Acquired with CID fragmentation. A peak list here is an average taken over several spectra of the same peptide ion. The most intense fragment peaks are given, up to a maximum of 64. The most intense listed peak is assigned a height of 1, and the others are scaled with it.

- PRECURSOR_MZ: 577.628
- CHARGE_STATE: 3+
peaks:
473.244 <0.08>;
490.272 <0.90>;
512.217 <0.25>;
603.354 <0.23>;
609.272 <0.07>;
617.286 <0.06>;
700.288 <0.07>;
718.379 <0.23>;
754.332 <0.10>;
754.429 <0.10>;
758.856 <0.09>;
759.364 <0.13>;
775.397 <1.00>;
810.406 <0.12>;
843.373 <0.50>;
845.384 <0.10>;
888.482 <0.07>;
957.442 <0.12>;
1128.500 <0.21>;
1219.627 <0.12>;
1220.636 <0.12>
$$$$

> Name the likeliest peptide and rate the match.
ITC[+57.0215]HPSFIGDLPAFR
Estimated confidence: 0.99

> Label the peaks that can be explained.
{"775.397": "y(7)", "490.272": "y(4)", "843.373": "b(7)", "512.217": "b(4)", "718.379": "y(6)", "603.354": "y(5)", "1128.500": "b(10)", "759.364": "y(13)(2+)+i", "1220.636": "y(11)+i", "1219.627": "y(11)", "758.856": "y(13)(2+)", "473.244": "y(4)-17", "888.482": "y(8)", "609.272": "b(5)", "617.286": "internal PSFIGD"}

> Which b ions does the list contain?
b4, b5, b7 and b10.